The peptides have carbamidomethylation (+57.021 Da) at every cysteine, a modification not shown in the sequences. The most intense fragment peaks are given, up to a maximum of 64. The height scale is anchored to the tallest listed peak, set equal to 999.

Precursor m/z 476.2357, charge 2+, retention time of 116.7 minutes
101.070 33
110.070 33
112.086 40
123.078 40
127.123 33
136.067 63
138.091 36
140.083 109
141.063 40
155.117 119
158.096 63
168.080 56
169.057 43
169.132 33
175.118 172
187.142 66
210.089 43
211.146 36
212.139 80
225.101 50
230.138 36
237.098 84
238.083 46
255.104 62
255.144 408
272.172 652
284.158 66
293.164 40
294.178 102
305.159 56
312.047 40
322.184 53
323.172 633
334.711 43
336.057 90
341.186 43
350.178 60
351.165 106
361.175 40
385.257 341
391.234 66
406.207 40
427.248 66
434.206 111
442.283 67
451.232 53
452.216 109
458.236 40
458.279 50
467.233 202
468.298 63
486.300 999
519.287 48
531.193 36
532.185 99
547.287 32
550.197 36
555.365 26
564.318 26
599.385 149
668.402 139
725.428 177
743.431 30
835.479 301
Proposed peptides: {"QGS[Phospho]ITLPR": "very strong, 98%"}
Chemical formula: C37H67N12O15P; Monoisotopic mass: 950.4586 Da; Intensity explained: 51%; Backbone bonds with an ion: 5 of 7; Measured neutral mass: 950.457 Da; Stretches of unproven order: Q1-S3
Ion assignments:
- 486.300: y4
- 272.172: y2
- 255.144: y2-NH3
- 385.257: y3
- 467.233: p-H2O^2+
- 725.428: y7-H3PO4
- 175.118: y1
- 599.385: y5
- 668.402: y6-H3PO4
- 336.057: b3-NH3
- 427.248: p-H3PO4^2+
- 468.298: y4-H2O
- 255.104: b3-H3PO4
- 334.711: y6-H3PO4^2+
- 112.086: imm. R-NH3
- 550.197: b5-NH3
- 101.070: a1

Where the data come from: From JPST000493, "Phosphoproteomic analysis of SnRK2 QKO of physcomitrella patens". The study looks for phosphoproteins that act downstream of SnRK2 protein kinases in abscisic acid (ABA) signalling in the moss Physcomitrella patens. Phosphoproteomes of a SnRK2 quadruple knockout mutant were measured by label-free LC-MS/MS, presumably alongside wild type. Sample details: organism: Physcomitrella patens. Peptides were produced with trypsin as the protease. The peptides were measured on TripleTOF 5600.